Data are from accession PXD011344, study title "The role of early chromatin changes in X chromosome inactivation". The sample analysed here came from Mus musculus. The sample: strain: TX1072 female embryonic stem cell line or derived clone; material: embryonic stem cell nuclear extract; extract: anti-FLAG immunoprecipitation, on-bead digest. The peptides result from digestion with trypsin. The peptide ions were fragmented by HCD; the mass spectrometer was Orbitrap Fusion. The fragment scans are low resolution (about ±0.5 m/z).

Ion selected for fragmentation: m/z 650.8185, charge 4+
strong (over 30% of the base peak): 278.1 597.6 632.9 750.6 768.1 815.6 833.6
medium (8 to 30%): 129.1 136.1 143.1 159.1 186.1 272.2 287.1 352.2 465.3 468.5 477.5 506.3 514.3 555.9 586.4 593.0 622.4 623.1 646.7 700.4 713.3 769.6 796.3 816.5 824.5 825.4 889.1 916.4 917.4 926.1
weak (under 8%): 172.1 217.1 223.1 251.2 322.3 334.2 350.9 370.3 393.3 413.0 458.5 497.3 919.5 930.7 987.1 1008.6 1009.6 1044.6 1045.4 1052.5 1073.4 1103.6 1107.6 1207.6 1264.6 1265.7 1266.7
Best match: LTHLSSGKEIGNVGYQSEGHLDCR
Posterior probability: 99%
Other contenders: none found
Chemical formula: C109H174N34O38S
Share of listed intensity explained: 47%
Bond coverage: 15 of 23
Protein match: Protein Shroom2 (Shroom2, A2ALU4)
Measured neutral mass: 2599.245 Da
Peak annotations:
- imm. Y, 136.1
- y(2), 278.1
- y(5)^2+, 322.3
- b(3)-18, 334.2
- y(6)^2+, 350.9
- b(3), 352.2
- y(3), 393.3
- b(4), 465.3
- b(9)^2+, 477.5
- y(4), 506.3
- y(16)^3+, 593.0
- y(11)^2+, 632.9
- precursor-18^4+, 646.7
- y(6), 700.4
- y(21)^3+, 750.6
- y(14)^2+, 768.1
- y(22)^3+, 796.3
- y(15)-18^2+, 815.6
- b(8) or y(15)^2+, 824.5
- y(16)^2+, 889.1
- y(8), 916.4
- y(8) isotope, 917.4
- y(9), 1044.6
- y(9) isotope, 1045.4
- y(10), 1207.6
- y(11), 1264.6
- y(11) isotope, 1265.7